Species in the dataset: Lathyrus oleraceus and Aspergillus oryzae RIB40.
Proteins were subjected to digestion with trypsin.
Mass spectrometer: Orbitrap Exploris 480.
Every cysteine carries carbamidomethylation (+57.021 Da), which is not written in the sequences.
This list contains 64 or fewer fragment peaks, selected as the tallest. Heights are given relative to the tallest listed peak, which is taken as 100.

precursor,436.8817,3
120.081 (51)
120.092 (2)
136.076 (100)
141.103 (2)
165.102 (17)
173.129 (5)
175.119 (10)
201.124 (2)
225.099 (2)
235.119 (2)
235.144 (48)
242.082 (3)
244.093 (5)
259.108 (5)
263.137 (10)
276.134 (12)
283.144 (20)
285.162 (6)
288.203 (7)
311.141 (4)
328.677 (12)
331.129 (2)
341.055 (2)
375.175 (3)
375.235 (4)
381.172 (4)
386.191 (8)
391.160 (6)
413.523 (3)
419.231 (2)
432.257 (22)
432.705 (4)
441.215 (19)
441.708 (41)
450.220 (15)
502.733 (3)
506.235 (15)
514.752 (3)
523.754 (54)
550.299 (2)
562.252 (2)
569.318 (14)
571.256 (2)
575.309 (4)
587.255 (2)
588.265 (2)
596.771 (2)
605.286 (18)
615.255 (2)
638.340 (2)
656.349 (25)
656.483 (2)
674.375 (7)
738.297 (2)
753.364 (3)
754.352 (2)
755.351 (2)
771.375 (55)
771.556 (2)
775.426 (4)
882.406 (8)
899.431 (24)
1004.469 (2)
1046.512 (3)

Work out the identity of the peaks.
175.119 (y(1)); 288.203 (y(2)); 375.235 (y(3)); 432.257 (y(4)); 569.318 (y(5)); 285.162 (y(5)^2+); 656.349 (y(6)); 328.677 (y(6)^2+); 771.375 (y(7)); 386.191 (y(7)^2+); 899.431 (y(8)); 450.220 (y(8)^2+); 523.754 (y(9)^2+); 605.286 (y(10)^2+); 263.137 (b(2)); 638.340 (y(6)-18); 753.364 (y(7)-18); 754.352 (y(7)-17); 882.406 (y(8)-17); 441.215 (y(8)-18^2+); 441.708 (y(8)-17^2+); 514.752 (y(9)-18^2+); 596.771 (y(10)-17^2+); 235.144 (a(2)); 173.129 (int SI-28); 201.124 (int SI); 225.099 (int SH); 244.093 (int QD); 276.134 (int FQ); 283.144 (int YF-28); 311.141 (int YF); 391.160 (int FQD); 120.081 (immonium F); 136.076 (immonium Y)

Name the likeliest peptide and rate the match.
VYFQDSHGSIR
Confidence: 0.99